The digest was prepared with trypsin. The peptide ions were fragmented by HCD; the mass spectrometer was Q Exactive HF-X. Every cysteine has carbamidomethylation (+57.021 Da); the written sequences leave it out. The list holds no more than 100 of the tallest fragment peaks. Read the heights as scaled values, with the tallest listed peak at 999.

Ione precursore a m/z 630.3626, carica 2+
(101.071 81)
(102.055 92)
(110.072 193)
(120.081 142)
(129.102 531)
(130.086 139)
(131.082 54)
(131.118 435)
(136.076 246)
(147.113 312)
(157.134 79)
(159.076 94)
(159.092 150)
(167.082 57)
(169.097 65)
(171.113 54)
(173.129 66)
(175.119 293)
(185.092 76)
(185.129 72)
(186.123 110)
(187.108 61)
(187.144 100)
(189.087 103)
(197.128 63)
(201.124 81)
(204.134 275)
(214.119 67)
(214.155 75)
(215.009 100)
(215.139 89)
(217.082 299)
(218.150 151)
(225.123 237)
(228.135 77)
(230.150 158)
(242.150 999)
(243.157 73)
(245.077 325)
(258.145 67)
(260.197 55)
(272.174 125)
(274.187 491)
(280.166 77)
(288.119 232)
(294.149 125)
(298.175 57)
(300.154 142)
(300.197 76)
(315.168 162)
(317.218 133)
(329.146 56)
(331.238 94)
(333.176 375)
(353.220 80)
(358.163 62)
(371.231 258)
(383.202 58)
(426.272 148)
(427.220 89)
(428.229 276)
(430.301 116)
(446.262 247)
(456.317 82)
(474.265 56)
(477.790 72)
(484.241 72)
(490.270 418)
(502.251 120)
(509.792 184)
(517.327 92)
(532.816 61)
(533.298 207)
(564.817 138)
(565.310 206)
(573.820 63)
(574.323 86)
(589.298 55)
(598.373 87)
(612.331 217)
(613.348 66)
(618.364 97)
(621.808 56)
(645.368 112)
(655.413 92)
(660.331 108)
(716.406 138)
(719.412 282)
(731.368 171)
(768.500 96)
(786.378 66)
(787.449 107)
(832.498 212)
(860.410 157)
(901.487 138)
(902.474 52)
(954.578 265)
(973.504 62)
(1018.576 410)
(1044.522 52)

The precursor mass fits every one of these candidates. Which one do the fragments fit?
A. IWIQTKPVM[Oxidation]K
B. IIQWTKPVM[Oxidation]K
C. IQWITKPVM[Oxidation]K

Answer: C
Matching b and y ions: 6 for A, 6 for B and 11 for C.

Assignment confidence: near certain
Fragment annotation:
- immonium Q, 101.071
- y1-H2O, 129.102
- y1-NH3, 130.086
- y1, 147.113
- immonium W, 159.092
- a2, 214.155
- b2-NH3, 225.123
- y2-CH4SO, 230.150
- b2, 242.150
- y2, 294.149
- y4-CH4SO, 426.272
- b3, 428.229
- y8-CH4SO++, 477.790
- y4, 490.270
- y8++, 509.792
- y9-H2O++, 564.817
- y9-NH3++, 565.310
- y9++, 573.820
- y9++ M+1, 574.323
- y5, 618.364
- y6-CH4SO, 655.413
- y6, 719.412
- y7-CH4SO, 768.500
- y7, 832.498
- y8-CH4SO, 954.578
- y8, 1018.576